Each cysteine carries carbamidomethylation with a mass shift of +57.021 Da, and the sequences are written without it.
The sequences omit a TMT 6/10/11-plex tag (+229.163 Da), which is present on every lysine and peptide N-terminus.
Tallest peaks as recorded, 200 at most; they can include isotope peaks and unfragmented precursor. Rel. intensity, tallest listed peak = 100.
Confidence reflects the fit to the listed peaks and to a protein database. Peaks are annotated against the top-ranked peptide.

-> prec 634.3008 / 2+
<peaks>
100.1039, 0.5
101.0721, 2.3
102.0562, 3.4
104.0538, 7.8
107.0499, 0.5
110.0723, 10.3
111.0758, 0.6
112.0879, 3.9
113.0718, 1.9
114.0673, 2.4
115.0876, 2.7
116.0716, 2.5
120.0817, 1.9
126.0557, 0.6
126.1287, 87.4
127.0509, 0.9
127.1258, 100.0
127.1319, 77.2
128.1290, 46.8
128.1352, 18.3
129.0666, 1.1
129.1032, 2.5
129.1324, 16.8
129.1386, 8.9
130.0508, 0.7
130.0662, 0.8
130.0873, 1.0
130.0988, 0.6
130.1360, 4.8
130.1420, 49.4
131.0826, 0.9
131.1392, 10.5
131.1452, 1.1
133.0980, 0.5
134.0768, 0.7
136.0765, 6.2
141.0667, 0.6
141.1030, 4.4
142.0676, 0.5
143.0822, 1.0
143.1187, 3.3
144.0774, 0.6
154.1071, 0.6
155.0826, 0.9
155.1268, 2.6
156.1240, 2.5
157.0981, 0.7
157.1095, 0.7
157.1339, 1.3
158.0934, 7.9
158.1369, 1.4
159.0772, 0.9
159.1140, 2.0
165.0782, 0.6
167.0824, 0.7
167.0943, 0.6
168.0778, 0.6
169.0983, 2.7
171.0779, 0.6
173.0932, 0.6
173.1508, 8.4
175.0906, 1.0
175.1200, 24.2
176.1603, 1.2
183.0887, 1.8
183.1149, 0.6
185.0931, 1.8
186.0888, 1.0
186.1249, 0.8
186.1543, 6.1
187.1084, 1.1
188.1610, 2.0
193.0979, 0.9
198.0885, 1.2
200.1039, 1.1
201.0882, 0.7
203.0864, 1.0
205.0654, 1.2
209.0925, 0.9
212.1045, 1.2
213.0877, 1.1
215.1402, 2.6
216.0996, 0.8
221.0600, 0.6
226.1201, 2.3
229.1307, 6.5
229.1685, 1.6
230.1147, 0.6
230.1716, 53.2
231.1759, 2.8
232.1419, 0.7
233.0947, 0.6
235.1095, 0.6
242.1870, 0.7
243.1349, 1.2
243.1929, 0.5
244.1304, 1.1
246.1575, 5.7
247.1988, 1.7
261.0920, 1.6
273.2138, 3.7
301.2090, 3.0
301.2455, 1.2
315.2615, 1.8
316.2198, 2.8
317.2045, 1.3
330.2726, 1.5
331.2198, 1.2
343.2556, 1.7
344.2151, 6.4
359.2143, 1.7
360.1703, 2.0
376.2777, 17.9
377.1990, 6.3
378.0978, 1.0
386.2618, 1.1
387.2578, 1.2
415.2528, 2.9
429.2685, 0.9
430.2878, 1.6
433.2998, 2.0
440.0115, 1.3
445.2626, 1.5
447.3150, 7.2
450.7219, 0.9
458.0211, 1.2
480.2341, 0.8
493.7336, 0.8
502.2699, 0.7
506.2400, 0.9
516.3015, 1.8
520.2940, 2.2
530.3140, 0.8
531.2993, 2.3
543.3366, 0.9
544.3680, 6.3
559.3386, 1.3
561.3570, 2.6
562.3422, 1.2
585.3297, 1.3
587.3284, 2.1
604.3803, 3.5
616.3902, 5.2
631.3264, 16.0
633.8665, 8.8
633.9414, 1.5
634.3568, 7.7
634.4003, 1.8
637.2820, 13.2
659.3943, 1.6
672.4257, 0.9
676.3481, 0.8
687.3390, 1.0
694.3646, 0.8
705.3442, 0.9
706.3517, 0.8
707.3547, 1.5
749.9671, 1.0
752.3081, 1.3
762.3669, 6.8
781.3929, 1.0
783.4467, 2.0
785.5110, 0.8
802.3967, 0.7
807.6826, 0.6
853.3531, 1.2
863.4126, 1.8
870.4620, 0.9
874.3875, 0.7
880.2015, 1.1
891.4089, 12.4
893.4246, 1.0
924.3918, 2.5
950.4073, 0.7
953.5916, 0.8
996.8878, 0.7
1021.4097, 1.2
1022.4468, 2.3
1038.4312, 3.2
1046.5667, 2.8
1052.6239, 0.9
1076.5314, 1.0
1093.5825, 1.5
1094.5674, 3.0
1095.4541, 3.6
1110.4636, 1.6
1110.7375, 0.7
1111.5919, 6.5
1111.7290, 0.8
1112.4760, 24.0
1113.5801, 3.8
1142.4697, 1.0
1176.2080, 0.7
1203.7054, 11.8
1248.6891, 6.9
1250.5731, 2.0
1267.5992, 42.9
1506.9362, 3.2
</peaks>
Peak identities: 175.1200: y1 +R, 246.1575: y2 +A, 377.1990: y3 +M, 506.2400: y4 +E, 637.2820: y5 +M, 752.3081: y6 +D, 853.3531: y7 +T, 924.3918: y8 +A, 344.2151: b1 +N, 415.2528: b2 +A, 516.3015: b3 +T, 631.3264: b4 +D, 762.3669: b5 +M, 891.4089: b6 +E, 1022.4468: b7 +M, 157.1095: y1-H2O, 158.0934: y1-NH3, 229.1307: y2-NH3, 360.1703: y3-NH3, 874.3875: b6-NH3, 316.2198: a1, 387.2578: a2, 863.4126: a6, 1267.5992: precursor, 102.0562: E immonium, 104.0538: M immonium, 112.0879: R-NH3 immonium, 230.1716: cleaved tag, 126.1287: tag reporter, 127.1258: tag reporter, 127.1319: tag reporter, 128.1290: tag reporter, 128.1352: tag reporter, 129.1324: tag reporter, 129.1386: tag reporter, 130.1360: tag reporter, 130.1420: tag reporter, 131.1392: tag reporter, 131.1452: tag reporter, 231.1759: cleaved tag isotope
First choice: NATDMEMAR
ID confidence: very strong, 99%
Modified residues: only the fixed ones
Elemental formula: C47[13C]4H87N14[15N]O18S2
Calculated mass: 1266.5899 Da
Precursor error: -2.3 ppm
Explained intensity: 67%
Source protein: Pyruvate kinase (pyk1, Q0KE55)
Position in protein: 195-203
Taxon: Cupriavidus necator
Measured neutral mass: 1266.587 Da
Residues the ladder does not order: none

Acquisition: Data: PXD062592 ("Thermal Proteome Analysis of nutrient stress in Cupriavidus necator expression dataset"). The sample was taken from Cupriavidus necator H16. Recorded for this sample: strain: H16; material: cells. Peptides were produced with trypsin as the protease. Mass spectrometer: Q Exactive. Multiply charged fragments may be listed at their singly charged m/z, since the data were charge-deconvoluted.